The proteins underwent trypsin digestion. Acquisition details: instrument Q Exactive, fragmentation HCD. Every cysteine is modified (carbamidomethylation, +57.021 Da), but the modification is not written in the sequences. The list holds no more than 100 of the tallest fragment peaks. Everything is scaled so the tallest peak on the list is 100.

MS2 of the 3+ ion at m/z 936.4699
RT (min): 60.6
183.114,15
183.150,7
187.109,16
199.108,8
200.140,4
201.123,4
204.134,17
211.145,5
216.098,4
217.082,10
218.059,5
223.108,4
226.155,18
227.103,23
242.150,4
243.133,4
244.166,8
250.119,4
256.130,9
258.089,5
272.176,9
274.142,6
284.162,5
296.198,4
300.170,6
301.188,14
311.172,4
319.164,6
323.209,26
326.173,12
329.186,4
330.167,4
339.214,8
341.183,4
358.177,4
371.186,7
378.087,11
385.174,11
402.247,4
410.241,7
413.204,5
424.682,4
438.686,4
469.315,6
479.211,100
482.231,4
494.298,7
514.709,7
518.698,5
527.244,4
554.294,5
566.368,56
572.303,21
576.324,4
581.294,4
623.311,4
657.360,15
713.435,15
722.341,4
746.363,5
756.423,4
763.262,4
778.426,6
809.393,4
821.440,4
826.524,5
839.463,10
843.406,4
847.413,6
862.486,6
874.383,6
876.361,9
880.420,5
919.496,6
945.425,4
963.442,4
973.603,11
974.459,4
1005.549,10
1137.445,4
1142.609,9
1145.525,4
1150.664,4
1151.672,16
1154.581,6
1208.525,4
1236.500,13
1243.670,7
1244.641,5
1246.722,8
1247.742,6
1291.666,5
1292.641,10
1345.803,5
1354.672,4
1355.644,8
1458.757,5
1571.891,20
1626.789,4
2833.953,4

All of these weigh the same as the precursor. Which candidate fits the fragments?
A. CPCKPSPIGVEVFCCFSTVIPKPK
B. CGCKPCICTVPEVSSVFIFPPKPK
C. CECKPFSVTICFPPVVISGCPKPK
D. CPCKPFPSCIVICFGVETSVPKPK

Option B, CGCKPCICTVPEVSSVFIFPPKPK.

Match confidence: high, 99%
Identified fragments:
566.368 → y_5
323.209 → int. PPK
1571.891 → y_14
226.155 → y_2-H2O
713.435 → y_6
1236.500 → b_10
326.173 → int. VPE
378.087 → b_3
973.603 → y_8
876.361 → b_7
1142.609 → y_20-H2O++
256.130 → int. VSS-H2O
244.166 → y_2
1246.722 → y_11
274.142 → int. VSS
469.315 → y_4
826.524 → y_7
518.698 → b_8++
218.059 → b_2
413.204 → int. PEVS
1345.803 → y_12
1137.445 → b_9
763.262 → b_6
438.686 → b_7++